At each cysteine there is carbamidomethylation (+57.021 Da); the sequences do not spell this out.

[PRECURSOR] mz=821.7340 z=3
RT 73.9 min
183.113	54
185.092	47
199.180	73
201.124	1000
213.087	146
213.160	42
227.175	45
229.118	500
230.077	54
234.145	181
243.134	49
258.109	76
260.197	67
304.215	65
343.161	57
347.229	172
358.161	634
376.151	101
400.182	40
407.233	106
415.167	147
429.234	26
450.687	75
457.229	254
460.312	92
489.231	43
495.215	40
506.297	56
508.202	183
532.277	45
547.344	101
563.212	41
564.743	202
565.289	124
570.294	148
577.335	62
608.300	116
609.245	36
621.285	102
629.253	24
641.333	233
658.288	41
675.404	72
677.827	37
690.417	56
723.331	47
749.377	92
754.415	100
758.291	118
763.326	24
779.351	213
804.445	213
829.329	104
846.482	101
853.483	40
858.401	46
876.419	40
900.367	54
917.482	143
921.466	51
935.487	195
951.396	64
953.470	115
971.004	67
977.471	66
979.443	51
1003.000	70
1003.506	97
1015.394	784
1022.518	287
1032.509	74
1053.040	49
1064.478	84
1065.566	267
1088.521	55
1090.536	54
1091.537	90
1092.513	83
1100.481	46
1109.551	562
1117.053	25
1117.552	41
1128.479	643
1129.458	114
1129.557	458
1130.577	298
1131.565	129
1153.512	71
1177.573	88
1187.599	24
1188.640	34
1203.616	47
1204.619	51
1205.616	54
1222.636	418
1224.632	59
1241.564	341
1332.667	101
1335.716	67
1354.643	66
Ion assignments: y2 +SK 234.145, y3 +L 347.229, y4 +I 460.312, y5 +S 547.344, y6 +Q 675.404, y7 +E 804.445, y8 +M 935.487, y9 +S 1022.518, y10 +S 1109.551, y11 +I 1222.636, y12 +I 1335.716, b5 629.253, b6 +E 758.291, b7 +A 829.329, b7^2+ 415.167, b8 +A 900.367, b8^2+ 450.687, b9 +D 1015.394, b9^2+ 508.202, b10 +L 1128.479, b10^2+ 564.743, b11 +I 1241.564, b11^2+ 621.285, b12 +I 1354.643, b12^2+ 677.827, y8-18 917.482, y10-18 1091.537, y11-18 1204.619, y11-17 1205.616, b9-64 951.396, b10-64 1064.478, a10 1100.481, internal-IS-18 183.113, internal-LI-28 199.180, internal-IS 201.124, internal-LI 227.175, internal-DL 229.118, internal-EQ 258.109
Match: HM(ox)GWTEAADLIISSMEQSILSK
Reliability: secure, 99%
Mods: oxidation on M2 | Formula: C106H171N27O36S2 | Calculated mass: 2462.1821 Da | Precursor mass error: -0.8 ppm | Bond coverage: 16 of 21 | Neutral mass: 2462.180 Da | Order taken from the database: H1-T5, S21-K22

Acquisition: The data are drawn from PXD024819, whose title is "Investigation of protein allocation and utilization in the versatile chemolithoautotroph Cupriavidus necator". Organism: Cupriavidus necator H16. Sample conditions: strain: H16 (DSM 428); genome: GCA_000009285.2; material: whole cells; setting: chemostat steady state; medium: minimal medium, ammonium limitation (fructose carbon source); dilution rate: 0.20 per hour. Peptides were generated by digestion with trypsin. Acquisition details: instrument Q Exactive HF, fragmentation HCD.